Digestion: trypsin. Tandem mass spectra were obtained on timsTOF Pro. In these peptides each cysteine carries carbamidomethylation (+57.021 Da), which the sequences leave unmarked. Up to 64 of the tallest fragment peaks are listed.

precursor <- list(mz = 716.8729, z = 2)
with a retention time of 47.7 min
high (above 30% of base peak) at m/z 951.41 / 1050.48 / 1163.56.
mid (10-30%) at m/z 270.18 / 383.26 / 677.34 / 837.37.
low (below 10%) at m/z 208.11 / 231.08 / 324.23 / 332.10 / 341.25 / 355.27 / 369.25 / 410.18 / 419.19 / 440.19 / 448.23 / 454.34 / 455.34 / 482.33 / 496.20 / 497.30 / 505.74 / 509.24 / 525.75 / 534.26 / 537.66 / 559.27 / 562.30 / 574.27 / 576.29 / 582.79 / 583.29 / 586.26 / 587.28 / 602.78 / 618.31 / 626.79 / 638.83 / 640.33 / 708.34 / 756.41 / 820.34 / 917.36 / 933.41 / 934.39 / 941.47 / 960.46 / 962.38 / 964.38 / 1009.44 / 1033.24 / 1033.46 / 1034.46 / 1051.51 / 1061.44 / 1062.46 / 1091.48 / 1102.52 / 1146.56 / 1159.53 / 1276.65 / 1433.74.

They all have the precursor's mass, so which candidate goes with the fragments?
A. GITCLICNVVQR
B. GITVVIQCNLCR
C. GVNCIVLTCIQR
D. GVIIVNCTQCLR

It's D: GVIIVNCTQCLR. Compare the matched b and y ions: 0 for A, 1 for B, 5 for C and 15 for D.

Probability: 0.99
Fragment matches: b3 270.18, a4 355.27, b4 383.26, y6-H2O++ 410.18, y6++ 419.19, y3 448.23, a5 454.34, b5 482.33, y8++ 525.75, y4-NH3 559.27, y4 576.29, y10++ 638.83, y5 677.34, b7 756.41, y6-NH3 820.34, y6 837.37, y7-H2O 933.41, y7-NH3 934.39, y7 951.41, y8-NH3 1033.46, y8-NH3 13C 1034.46, y8 1050.48, y9 1163.56, y10 1276.65